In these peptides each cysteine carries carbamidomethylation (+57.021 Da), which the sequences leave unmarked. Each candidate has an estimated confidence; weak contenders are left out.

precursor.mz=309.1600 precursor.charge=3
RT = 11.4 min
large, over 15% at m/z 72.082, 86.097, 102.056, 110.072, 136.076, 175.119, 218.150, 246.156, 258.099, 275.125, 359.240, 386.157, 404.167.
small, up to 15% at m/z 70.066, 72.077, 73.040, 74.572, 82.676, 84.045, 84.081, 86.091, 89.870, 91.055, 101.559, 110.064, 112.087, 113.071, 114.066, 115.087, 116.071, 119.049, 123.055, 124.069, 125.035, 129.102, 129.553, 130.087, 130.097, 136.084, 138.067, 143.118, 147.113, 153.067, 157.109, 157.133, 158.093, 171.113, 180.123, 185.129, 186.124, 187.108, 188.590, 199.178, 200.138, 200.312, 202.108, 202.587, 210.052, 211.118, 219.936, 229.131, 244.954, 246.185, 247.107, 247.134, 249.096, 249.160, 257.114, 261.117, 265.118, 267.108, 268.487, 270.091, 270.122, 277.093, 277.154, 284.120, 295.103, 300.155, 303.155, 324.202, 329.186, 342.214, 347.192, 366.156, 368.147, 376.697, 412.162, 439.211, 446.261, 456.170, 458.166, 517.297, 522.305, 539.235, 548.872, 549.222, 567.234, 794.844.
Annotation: Imm-Y 136.076, y2 246.156, b2 275.125, Imm-L/I 86.097, b3-H2O 386.157, y1 175.119, y3 359.240, Imm-H 110.072, Imm-E 102.056, b3 404.167, y1-NH3 158.093, y2-NH3 229.131, b2++ 138.067, Imm-E-H2O 84.045, y4 522.305, a2 247.134, b3++ 202.587, int LA 185.129, Imm-R-NH3 112.087, int YL-CO 249.160, int HE 267.108, int LA-CO 157.133, b4 567.234, a4 539.235, y3-NH3 342.214, b4++ 284.120, b2-H2O 257.114, parent-H2O+++ 303.155, int YL 277.154, b4-H2O 549.222, y3++ 180.123, int HE-H2O 249.096, y1-H2O 157.109
Peptide call: HHEYLAR
Chance of being right: 99%
Modified residues: none
Molecular formula: C41H60N14O11
Monoisotopic mass: 924.4566 Da
Cleavages seen: 5 of 6
Residues the ladder does not order: none

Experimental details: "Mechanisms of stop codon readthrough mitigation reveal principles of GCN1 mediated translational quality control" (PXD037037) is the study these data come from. Organisms in this study: Caenorhabditis elegans and Homo sapiens. Protein cleavage by trypsin. The peptide ions were fragmented by HCD; the mass spectrometer was Q Exactive HF.